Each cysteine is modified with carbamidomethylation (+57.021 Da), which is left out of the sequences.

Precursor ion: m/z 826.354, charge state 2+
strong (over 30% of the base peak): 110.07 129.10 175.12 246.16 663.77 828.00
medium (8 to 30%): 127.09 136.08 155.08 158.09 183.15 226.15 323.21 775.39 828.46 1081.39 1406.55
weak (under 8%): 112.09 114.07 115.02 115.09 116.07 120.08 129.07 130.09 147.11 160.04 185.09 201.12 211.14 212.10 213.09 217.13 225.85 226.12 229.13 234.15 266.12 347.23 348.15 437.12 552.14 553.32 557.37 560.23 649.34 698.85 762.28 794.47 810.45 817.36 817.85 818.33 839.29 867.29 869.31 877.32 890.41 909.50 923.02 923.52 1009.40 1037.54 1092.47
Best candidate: IPDPDSDDVSEVDAR and a sodium ion in place of a proton (+21.982 Da), position not fixed by the fragments
Confidence: good
Protein match: SWI/SNF-related matrix-associated actin-dependent regulator of chromatin subfamily A member 4 (SMARCA4, P51532)
Fragment matches:
imm. R-NH3	112.09
y1-NH3	158.09
y1	175.12
a2	183.15
b2	211.14
y2-NH3	229.13
y2	246.16
b3	348.15
D[Cation:Na]PDS internal	437.12
b5	560.23
y7	775.39
parent-NH3^2	817.85
b8	877.32
y8	890.41
y10	1092.47
b13	1406.55

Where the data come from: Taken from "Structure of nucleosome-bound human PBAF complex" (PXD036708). Organism: Homo sapiens. Experimental condition: strain: Expi293F; material: purified recombinant PBAF complex bound to acetylated nucleosome; treatment: DSS cross-linking with ADP-BeF3. Cleaved with trypsin. Mass spectrometer: Q Exactive. Fragmentation method: HCD.